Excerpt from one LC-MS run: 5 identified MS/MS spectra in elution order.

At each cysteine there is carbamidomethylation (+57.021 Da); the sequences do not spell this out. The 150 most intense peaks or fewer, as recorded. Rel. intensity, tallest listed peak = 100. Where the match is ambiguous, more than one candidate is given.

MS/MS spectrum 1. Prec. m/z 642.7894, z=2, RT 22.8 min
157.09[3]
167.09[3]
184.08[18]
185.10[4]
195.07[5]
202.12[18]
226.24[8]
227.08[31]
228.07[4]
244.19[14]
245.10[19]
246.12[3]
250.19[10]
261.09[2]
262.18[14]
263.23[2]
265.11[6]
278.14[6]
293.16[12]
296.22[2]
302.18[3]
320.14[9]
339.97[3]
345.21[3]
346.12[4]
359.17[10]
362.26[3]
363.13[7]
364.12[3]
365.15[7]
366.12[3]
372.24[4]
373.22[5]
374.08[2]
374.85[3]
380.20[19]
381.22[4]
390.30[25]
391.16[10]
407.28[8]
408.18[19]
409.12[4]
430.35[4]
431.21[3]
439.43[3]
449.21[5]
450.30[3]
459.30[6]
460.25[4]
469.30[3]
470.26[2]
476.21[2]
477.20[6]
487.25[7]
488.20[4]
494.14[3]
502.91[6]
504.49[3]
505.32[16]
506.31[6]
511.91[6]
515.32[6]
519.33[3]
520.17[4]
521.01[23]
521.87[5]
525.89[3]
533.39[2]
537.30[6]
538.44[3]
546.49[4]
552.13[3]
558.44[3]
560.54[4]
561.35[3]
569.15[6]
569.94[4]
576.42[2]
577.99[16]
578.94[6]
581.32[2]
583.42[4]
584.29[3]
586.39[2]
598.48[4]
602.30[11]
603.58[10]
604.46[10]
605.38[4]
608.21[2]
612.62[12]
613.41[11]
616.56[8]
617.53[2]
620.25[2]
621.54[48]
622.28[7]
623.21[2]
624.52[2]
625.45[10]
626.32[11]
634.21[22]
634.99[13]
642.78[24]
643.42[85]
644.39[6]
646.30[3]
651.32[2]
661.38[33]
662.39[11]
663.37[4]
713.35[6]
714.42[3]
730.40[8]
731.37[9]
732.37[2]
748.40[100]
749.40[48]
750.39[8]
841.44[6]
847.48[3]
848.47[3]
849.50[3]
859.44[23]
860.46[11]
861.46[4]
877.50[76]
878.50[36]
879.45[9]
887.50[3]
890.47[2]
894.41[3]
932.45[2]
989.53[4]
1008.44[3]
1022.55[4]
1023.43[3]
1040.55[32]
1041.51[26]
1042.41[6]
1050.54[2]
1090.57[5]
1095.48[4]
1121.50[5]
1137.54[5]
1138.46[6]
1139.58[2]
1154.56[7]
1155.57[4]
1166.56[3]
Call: [+43.0058]-SNYESGVDKDK (prob. 85%); else anything else (prob. 15%)
Bond coverage: 9 of 10
Assignments: b2-H2O at 227.08, y2-H2O at 244.19, b2 at 245.10, y2 at 262.18, y3-H2O at 372.24, y3-NH3 at 373.22, a3 at 380.20, y3 at 390.30, b3 at 408.18, b3 iso1 at 409.12, y4-H2O at 487.25, y4 at 505.32, y4 iso1 at 506.31, b4-NH3 at 520.17, y9++ at 521.01, b4 at 537.30, y10++ at 577.99, y5-H2O at 586.39, y6 at 661.38, y6 iso1 at 662.39, y7-H2O at 730.40, y7-NH3 at 731.37, y7-NH3 iso1 at 732.37, y7 at 748.40, y7 iso1 at 749.40, y8-H2O at 859.44, y8 at 877.50, y8 iso1 at 878.50, y9-H2O at 1022.55, y9 at 1040.55, y9 iso1 at 1041.51, b10-NH3 at 1121.50, y10-NH3 at 1137.54, b10 at 1138.46, b10 iso1 at 1139.58, y10 at 1154.56, y10 iso1 at 1155.57

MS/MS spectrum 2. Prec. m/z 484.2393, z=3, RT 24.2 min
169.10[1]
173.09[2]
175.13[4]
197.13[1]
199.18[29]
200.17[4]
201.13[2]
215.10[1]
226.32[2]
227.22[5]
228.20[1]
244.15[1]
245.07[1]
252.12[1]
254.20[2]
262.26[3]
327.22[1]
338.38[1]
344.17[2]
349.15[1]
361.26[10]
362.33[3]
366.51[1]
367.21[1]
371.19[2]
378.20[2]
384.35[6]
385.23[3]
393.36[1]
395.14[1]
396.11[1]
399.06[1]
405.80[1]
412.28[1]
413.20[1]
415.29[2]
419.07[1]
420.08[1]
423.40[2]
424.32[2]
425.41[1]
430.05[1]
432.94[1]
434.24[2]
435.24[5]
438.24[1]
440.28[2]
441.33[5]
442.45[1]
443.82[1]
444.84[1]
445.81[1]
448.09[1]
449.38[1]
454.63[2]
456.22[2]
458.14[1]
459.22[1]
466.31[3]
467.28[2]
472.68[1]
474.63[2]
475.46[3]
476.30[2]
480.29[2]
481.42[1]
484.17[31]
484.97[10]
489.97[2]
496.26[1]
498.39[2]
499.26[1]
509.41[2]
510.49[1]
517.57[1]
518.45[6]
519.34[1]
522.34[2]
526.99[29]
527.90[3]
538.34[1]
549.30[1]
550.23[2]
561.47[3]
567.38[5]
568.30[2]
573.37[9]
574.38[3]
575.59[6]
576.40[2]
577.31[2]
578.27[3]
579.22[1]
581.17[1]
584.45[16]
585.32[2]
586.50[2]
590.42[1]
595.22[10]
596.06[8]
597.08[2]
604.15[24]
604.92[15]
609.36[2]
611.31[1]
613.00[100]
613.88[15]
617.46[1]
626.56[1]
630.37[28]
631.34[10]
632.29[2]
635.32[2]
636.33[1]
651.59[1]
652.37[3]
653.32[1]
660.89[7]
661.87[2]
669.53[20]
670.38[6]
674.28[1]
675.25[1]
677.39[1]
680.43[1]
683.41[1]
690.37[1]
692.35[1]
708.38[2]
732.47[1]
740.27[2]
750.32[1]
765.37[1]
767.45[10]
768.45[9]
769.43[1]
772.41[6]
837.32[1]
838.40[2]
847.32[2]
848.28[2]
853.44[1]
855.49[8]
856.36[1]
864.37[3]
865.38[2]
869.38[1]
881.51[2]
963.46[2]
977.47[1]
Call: IIGN[+0.9840]GNNHGPDVSR (prob. 95%)
Bond coverage: 12 of 13
Assignments: y1 at 175.13, a2 at 199.18, b2 at 227.22, y2 at 262.26, y3 at 361.26, y3 iso1 at 362.33, y8++ at 441.33, y9++ at 498.39, y10++ at 526.99, y5 at 573.37, y5 iso1 at 574.38, y11++ at 584.45, b12++ at 595.22, y12-H2O++ or y12-NH3++ at 604.15, y12++ at 613.00, y6 at 630.37, y6 iso1 at 631.34, y13++ at 669.53, y7 at 767.45, y8 at 881.51

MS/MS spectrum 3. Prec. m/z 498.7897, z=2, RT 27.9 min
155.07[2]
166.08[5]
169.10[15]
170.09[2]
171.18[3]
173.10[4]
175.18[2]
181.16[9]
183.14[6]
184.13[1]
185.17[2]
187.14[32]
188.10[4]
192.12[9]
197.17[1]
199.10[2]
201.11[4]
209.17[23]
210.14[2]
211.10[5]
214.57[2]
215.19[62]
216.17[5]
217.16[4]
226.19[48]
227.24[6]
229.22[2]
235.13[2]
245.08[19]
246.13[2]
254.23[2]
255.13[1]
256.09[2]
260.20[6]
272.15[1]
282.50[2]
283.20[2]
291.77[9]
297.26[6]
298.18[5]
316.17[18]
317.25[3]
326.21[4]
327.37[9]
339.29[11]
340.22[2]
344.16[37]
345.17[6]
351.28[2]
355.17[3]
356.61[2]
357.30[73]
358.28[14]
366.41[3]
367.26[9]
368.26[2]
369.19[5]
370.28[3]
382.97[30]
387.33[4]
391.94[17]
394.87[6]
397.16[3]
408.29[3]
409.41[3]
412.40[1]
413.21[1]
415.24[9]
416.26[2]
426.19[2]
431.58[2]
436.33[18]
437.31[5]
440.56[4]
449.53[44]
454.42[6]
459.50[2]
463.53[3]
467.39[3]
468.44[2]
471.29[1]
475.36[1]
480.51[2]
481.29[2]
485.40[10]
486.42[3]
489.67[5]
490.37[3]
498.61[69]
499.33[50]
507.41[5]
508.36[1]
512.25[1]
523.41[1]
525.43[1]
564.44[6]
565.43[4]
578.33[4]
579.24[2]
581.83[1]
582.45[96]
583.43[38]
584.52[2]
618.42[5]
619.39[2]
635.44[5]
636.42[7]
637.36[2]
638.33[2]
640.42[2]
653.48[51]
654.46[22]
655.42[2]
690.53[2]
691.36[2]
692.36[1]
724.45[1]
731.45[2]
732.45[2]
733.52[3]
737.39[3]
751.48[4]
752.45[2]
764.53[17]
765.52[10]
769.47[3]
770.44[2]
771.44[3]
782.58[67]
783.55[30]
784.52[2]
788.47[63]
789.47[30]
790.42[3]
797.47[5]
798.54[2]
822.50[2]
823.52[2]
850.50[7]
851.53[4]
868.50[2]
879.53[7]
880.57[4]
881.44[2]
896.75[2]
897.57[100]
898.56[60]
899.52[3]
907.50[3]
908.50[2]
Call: VDEAPKPLK (prob. 99%)
Bond coverage: 8 of 8
Assignments: a2 at 187.14, b2 at 215.19, y2 at 260.20, y5++ at 291.77, a3 at 316.17, b3-H2O at 326.21, y6++ at 327.37, y3-H2O at 339.29, b3 at 344.16, y3 at 357.30, y3 iso1 at 358.28, y7-H2O++ at 382.97, y7++ at 391.94, b4-H2O at 397.16, b4 at 415.24, b4 iso1 at 416.26, y8++ at 449.53, y4 at 485.40, y4 iso1 at 486.42, y5 at 582.45, y5 iso1 at 583.43, y6-NH3 at 636.42, y6-NH3 iso1 at 637.36, y6 at 653.48, y6 iso1 at 654.46, b7 at 737.39, y7-H2O at 764.53, y7 at 782.58, y7 iso1 at 783.55, b8 at 850.50, b8 iso1 at 851.53, y8-H2O at 879.53, y8 at 897.57, y8 iso1 at 898.56

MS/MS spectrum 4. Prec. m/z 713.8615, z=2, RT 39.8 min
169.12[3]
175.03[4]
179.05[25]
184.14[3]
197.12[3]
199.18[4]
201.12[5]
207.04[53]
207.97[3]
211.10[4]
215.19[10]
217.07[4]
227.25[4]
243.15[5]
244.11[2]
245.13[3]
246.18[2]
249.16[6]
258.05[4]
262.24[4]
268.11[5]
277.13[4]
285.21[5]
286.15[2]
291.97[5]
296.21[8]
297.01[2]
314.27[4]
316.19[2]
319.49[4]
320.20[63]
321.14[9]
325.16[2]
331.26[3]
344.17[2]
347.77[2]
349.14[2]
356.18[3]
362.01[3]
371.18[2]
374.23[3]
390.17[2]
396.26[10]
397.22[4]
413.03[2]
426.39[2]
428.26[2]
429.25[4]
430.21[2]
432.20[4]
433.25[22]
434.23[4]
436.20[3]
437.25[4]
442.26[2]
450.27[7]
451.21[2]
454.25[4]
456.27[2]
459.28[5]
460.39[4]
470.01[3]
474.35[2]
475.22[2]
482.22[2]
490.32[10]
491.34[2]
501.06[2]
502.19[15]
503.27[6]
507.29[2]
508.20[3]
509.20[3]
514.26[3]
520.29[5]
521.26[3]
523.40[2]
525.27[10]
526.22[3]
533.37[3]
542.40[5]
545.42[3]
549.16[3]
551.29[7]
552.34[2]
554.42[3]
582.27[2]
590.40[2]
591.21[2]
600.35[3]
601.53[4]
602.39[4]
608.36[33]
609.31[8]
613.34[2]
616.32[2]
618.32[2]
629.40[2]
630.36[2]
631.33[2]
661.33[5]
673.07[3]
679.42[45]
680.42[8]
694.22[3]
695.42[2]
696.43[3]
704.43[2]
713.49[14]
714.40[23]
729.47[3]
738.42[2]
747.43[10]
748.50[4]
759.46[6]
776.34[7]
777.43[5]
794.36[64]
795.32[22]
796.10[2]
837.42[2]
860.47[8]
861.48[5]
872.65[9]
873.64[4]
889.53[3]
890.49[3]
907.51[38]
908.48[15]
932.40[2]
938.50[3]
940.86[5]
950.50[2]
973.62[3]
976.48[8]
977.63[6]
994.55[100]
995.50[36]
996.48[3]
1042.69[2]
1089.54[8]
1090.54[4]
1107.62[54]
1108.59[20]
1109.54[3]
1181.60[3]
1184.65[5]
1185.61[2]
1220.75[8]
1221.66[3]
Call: [+43.0058]-YILSLDAGTTSSR (prob. 85%); else anything else (prob. 15%)
Bond coverage: 11 of 12
Assignments: a1 at 179.05, b1 at 207.04, y2-NH3 at 245.13, y2 at 262.24, b2 at 320.20, y3 at 349.14, b3 at 433.25, b3 iso1 at 434.23, y4 at 450.27, y4 iso1 at 451.21, b4-H2O at 502.19, b4-H2O iso1 at 503.27, b4 at 520.29, y5-H2O at 533.37, y5 at 551.29, y5 iso1 at 552.34, y6 at 608.36, y6 iso1 at 609.31, y7-H2O at 661.33, y7 at 679.42, y7 iso1 at 680.42, y8 at 794.36, y8 iso1 at 795.32, y9-H2O at 889.53, y9 at 907.51, y9 iso1 at 908.48, y10-H2O at 976.48, y10 at 994.55, y10 iso1 at 995.50, y11-H2O at 1089.54, y11 at 1107.62, y11 iso1 at 1108.59, y12 at 1220.75, y12 iso1 at 1221.66

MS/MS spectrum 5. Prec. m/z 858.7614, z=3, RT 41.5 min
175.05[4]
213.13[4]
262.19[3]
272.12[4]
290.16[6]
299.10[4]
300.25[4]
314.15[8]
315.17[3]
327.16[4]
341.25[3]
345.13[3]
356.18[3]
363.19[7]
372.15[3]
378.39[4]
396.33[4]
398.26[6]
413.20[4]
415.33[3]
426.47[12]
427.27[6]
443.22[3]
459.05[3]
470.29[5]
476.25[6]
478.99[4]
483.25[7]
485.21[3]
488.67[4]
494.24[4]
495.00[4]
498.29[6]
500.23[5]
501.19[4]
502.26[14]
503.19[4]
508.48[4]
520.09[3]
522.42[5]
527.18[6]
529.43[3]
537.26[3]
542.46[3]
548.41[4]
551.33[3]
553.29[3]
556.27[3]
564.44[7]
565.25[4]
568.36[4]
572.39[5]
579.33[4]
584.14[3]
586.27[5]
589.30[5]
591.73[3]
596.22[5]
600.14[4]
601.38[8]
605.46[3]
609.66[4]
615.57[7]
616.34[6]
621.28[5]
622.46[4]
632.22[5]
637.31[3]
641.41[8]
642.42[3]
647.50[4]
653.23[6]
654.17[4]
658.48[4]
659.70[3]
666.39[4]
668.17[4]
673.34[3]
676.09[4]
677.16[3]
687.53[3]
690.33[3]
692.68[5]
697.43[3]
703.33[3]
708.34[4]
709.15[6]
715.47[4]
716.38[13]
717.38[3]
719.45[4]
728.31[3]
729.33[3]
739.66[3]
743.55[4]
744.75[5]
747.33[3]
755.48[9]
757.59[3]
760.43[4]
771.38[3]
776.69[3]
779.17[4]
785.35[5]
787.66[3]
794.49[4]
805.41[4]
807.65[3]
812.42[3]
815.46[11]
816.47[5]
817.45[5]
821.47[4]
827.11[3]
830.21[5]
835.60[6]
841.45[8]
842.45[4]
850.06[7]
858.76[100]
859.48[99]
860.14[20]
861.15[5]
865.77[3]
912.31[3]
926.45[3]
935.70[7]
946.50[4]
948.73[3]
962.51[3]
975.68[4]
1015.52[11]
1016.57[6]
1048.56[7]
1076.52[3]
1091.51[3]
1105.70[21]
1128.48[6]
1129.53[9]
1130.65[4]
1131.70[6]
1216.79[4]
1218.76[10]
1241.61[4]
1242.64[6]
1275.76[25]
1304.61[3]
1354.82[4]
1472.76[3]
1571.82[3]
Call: NAQIASEFLQENVDSLVTIPN[+0.9840]DR (prob. 95%)
Bond coverage: 9 of 22
Assignments: y2-H2O at 272.12, y2 at 290.16, b3 at 314.15, y4-NH3 at 485.21, b5 at 498.29, y4 at 502.26, y4 iso1 at 503.19, y11++ at 615.57, b12++ at 673.34, y6 at 716.38, y6 iso1 at 717.38, y7 at 815.46, y7 iso1 at 816.47, y9 at 1015.52, y9 iso1 at 1016.57, y13 at 1472.76

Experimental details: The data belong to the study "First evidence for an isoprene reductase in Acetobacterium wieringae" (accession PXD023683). Conditions of this sample: organism: enrichment culture (Acetobacterium wieringae and Comamonas sp.); material: cells; medium: H2/bicarbonate minimal medium; treatment: isoprene; time: 10 days. Peptides were generated by digestion with trypsin. The fragmentation method was HCD, and the measurements were made on Orbitrap Fusion Lumos. Expect fragment mass errors of up to 0.5 m/z.